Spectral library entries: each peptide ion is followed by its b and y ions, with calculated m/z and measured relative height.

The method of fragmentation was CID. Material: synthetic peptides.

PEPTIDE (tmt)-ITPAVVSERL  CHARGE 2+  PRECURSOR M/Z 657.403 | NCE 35
{1026.603, 26} = b8
{971.552, 66} = y9
{897.561, 11} = b7
{870.504, 100} = y8
{810.529, 42} = b6
{773.452, 4} = y7
{711.460, 47} = b5
{702.414, 5} = y6
{612.392, 20} = b4
{603.346, 11} = y5
{591.856, 90} = b9^2
{541.355, 3} = b3
{504.278, 7} = y4
{486.280, 3} = y9^2
{444.302, 58} = b2
{435.756, 3} = y8^2
{417.246, 4} = y3
{343.254, 50} = b1
{288.203, 18} = y2

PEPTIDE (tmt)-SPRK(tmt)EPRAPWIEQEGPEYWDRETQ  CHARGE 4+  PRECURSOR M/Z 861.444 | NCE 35
{1666.698, 1} = y13
{1537.655, 2} = y12
{1455.751, 1} = b20^2
{1409.597, 5} = y11
{1305.198, 2} = b18^2
{1280.554, 28} = y10
{1223.533, 39} = y9
{1194.056, 26} = y19^2
{1126.480, 8} = y8
{1110.618, 54} = b15^2
{1099.567, 8} = b23^3
{1082.107, 48} = b14^2
{1067.479, 4} = y17^2
{1065.884, 21} = b22^3
{1056.657, 13} = b5
{1042.858, 5} = y23^3
{1031.961, 2} = y16^2
{1022.870, 6} = b21^3
{1017.586, 19} = b13^2
{1010.507, 2} = y22^3
{997.437, 37} = y7
{970.836, 65} = b20^3
{953.557, 37} = b12^2
{932.494, 9} = b19^3
{927.614, 2} = b4
{890.395, 2} = y14^2
{889.036, 9} = b11^2
{870.467, 13} = b18^3
{839.387, 2} = y20^3
{834.374, 40} = y6
{833.853, 4} = y13^2
{832.493, 6} = b10^2
{816.113, 92} = b17^3
{773.099, 12} = b16^3
{769.331, 3} = y12^2
{764.022, 4} = y18^3
{740.748, 77} = b15^3
{721.741, 100} = b14^3
{690.927, 4} = b8^2
{678.727, 50} = b13^3
{655.409, 5} = b7^2
{648.295, 17} = y5
{640.781, 3} = y10^2
{636.040, 26} = b12^3
{612.270, 13} = y9^2
{593.026, 7} = b11^3
{570.356, 2} = b3
{563.744, 1} = y8^2
{555.331, 8} = b10^3
{533.268, 21} = y4
{528.832, 27} = b5^2
{464.311, 3} = b4^2
{460.954, 1} = b8^3
{417.691, 2} = y6^2
{317.202, 1} = b1

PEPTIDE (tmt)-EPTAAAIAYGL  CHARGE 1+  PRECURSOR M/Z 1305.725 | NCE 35
{1174.631, 27} = b10
{1117.609, 65} = b9
{954.546, 100} = b8
{947.520, 6} = y10
{883.509, 81} = b7
{770.425, 76} = b6
{699.387, 44} = b5
{628.350, 19} = b4
{557.313, 6} = b3

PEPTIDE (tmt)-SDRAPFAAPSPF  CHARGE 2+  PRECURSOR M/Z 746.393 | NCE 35
{1229.648, 28} = b10
{1175.584, 4} = y11
{1060.557, 32} = y10
{1045.563, 100} = b8
{974.526, 29} = b7
{904.456, 6} = y9
{903.489, 10} = b6
{833.419, 6} = y8
{663.854, 19} = b11^2
{659.367, 9} = b4
{615.327, 73} = b10^2
{589.298, 3} = y6
{588.330, 9} = b3
{571.811, 30} = b9^2
{523.285, 41} = b8^2
{518.261, 8} = y5
{487.766, 20} = b7^2
{452.248, 5} = b6^2
{447.224, 17} = y4
{432.229, 25} = b2
{350.171, 6} = y3
{317.202, 3} = b1
{263.139, 62} = y2

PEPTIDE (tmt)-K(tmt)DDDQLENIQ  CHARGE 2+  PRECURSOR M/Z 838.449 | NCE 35
{1529.821, 2} = b9
{1416.737, 4} = b8
{1302.694, 6} = b7
{1173.652, 5} = b6
{1060.568, 4} = b5
{932.509, 21} = b4
{817.482, 13} = b3
{765.414, 99} = b9^2
{744.389, 3} = y6
{708.872, 100} = b8^2
{702.455, 10} = b2
{651.851, 23} = b7^2
{587.428, 14} = b1
{530.787, 9} = b5^2